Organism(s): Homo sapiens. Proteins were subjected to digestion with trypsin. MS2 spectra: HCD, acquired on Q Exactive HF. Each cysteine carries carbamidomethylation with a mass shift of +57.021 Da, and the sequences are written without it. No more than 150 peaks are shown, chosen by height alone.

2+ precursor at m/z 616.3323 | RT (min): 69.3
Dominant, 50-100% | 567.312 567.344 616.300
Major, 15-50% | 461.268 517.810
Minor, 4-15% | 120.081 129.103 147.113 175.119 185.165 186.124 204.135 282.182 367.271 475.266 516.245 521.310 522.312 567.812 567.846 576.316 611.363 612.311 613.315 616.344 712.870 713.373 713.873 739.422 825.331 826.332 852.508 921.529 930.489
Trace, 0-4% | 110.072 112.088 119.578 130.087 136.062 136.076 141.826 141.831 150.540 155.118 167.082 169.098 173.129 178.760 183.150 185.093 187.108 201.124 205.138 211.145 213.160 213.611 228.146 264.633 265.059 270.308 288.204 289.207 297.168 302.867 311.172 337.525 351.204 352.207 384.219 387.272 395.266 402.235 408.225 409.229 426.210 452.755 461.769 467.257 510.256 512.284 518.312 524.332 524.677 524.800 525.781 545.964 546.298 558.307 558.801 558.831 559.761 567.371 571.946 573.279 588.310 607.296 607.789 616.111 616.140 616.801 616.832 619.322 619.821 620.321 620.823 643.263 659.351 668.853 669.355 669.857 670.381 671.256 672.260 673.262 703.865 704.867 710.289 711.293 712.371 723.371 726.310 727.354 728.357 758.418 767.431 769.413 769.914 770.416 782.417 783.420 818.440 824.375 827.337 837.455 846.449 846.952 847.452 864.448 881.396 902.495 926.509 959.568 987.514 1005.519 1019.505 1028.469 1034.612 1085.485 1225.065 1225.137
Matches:
- VLS(ph)IQSHVIR	99%
PTMs: phosphorylation on S3
Formula: C51H91N16O17P
Calculated monoisotopic mass: 1230.6486 Da
Error: +1.2 ppm
Share of listed intensity explained: 29%
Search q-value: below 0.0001
From protein: Pyridoxal kinase (PDXK, O00764)
Protein's organism: Homo sapiens
Order taken from the database: V1-L2
Assigned peaks: [(175.119, "y1"), (288.204, "y2"), (387.272, "y3"), (524.332, "y4"), (611.363, "y5"), (739.422, "y6"), (852.508, "y7"), (1019.505, "y8"), (510.256, "y8++"), (213.160, "b2"), (921.529, "y8-H3PO4"), (461.268, "y8-H3PO4++"), (1034.612, "y9-H3PO4"), (517.810, "y9-H3PO4++"), (282.182, "b3-H3PO4"), (395.266, "b4-H3PO4"), (959.568, "b9-H3PO4"), (185.165, "a2"), (567.344, "precursor-H3PO4++"), (110.072, "imm H"), (112.088, "imm R-NH3"), (289.207, "y2 isotope"), (461.769, "y8-H3PO4++ isotope"), (518.312, "y9-H3PO4++ isotope"), (567.846, "precursor-H3PO4++ isotope")]